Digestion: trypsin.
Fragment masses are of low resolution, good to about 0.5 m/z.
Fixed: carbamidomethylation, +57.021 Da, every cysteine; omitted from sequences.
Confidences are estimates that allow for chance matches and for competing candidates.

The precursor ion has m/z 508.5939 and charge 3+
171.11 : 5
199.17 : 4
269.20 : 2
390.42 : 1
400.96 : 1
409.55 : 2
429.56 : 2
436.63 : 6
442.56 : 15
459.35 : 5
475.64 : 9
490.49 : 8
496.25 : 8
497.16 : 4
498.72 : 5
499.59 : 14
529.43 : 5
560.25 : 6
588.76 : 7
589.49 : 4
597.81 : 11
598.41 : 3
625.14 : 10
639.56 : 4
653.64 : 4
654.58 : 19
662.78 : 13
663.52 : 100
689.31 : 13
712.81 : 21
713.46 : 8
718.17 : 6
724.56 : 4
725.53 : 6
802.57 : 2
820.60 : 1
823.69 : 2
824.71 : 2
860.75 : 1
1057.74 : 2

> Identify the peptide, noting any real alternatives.
VVMHTNK(+8.01)GDMTFK(+8.01)
Chance of being right: 0.99

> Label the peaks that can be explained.
171.11 is a2, 199.17 is b2, 442.56 is y11+++, 475.64 is y12+++, 529.43 is y9++, 588.76 is y10-H2O++, 597.81 is y10++, 654.58 is y11-H2O++, 663.52 is y11++, 689.31 is y6-NH3, 712.81 is y12++

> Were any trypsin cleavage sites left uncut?
No.

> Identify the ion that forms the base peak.
The peak at m/z 663.52 belongs to y11++, i.e. the last 11 residues (MHTNKGDMTFK), charge 2+.

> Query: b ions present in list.
b2.